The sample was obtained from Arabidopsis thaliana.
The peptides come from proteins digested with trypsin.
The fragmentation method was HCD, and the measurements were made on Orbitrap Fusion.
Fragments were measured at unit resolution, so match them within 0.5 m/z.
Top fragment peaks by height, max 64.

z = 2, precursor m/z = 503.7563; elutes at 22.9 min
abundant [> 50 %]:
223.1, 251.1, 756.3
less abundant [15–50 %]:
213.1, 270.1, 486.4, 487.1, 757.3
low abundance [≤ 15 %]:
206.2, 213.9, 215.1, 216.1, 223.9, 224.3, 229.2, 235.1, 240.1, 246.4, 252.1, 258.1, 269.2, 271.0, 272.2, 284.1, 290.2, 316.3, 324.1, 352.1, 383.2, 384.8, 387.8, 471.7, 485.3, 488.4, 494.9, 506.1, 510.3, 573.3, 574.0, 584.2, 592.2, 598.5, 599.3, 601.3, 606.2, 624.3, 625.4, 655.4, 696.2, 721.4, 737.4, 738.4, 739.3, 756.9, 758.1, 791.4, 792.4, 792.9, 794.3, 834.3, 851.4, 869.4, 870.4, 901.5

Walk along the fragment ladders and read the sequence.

A precursor at m/z 503.7563 with charge 2+ means a neutral mass of 1005.498 Da.

y-ion series, C-terminus onward, starting at 19.018 (water plus a proton):
y2 213.1: +194.1 = a gap, perhaps G + H, or P + P
y3 270.1: +57.0 = G
y4 383.2: +113.1 = L/I
y? 756.3: +373.1 = a stretch of undetermined residues
y? 869.4: +113.1 = L/I
From the last y ion to the intact peptide (MH+): 137.1 = H

Starting from a proton (1.007), the b series reads from the N-terminus:
b2 251.1: +250.1 = a gap, perhaps C + F, or C + M(+15.99), or H + L/I, or S + Y
b3 352.1: +101.0 = T
b5 510.3: +158.2 = a gap, perhaps A + S, or G + T
b6 624.3: +114.0 = N
b7 737.4: +113.1 = L/I
MH+ - H2O - last b ion: 251.1 = a gap, perhaps H + N

Combined: HLT[158.2]NLG[194.1]. These steps give only the mass of each gap. L = Leu or Ile.

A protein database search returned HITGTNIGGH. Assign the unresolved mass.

GT accounts for the 158.2 gap (calc. 158.069).
GH accounts for the 194.1 gap (calc. 194.080).
Total: 1005.499 Da calculated, 1005.498 Da from the precursor.

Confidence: near certain, 99%
Interpreted peaks:
y(2)	213.1
a(2)	223.1
b(2)	251.1
y(3)	270.1
a(3)	324.1
b(3)	352.1
y(4)	383.2
p-H2O(2+)	494.9
b(5)	510.3
b(6)-H2O	606.2
b(6)	624.3
b(7)	737.4
y(8)-H2O	738.4
y(8)	756.3
b(9)-NH3	834.3
y(9)	869.4
y(9) iso1	870.4